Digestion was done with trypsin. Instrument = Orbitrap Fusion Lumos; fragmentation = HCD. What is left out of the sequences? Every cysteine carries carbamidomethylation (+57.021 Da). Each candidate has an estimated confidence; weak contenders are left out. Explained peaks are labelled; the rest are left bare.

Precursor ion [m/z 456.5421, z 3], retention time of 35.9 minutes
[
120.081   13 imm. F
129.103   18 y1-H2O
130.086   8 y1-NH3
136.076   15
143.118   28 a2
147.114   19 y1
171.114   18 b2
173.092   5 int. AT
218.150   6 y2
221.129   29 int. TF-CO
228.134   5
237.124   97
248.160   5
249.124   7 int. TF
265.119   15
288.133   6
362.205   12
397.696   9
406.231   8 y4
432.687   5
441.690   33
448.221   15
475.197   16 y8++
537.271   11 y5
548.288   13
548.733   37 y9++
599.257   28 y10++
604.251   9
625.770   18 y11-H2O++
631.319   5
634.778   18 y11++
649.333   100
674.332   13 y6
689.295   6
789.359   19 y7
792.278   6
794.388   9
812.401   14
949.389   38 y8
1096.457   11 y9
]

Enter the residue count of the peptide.
Number of residues: 12.

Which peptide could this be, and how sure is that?
VATFCDHMTSAK
ID confidence: 99%
Likely interfering peptide: TYTWNTK (2+), giving 248.160 -> y2; 265.119 -> b2; 362.205 -> y3; 548.288 -> y4; 649.333 -> y5; 812.401 -> y6